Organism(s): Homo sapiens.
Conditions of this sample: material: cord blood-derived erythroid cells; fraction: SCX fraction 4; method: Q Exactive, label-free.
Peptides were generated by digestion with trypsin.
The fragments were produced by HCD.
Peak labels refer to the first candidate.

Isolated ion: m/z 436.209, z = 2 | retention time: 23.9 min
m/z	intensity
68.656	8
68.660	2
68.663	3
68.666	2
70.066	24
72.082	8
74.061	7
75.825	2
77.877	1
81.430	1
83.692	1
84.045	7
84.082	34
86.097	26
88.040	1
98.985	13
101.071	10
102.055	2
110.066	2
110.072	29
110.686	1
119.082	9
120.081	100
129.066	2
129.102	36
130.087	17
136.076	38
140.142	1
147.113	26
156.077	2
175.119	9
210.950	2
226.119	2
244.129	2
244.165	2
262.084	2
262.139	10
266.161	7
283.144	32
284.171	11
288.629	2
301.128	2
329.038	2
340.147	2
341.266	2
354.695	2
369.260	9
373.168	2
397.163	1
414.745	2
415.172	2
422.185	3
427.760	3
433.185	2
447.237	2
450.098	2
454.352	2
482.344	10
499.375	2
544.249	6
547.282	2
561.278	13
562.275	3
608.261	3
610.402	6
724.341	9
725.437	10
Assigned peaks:
* 147.11 = y1+
* 284.17 = y2+
* 447.24 = y3+
* 561.28 = y4+
* 724.34 = y5+
* 129.10 = y1-H2O+
* 130.09 = y1-NH3+
* 266.16 = y2-H2O+
* 544.25 = y4-NH3+
* 283.14 = a2+
* 301.13 = internal YH
* 415.17 = internal NYH
* 84.08 = imm K-NH3
* 110.07 = imm H
* 120.08 = imm F
* 136.08 = imm Y
Assignment: FYNYHK
Confidence: 0.99
Chemical formula: C43H54N10O10
Organism: Homo sapiens
Measured neutral mass: 870.403 Da
Residues the ladder does not order: none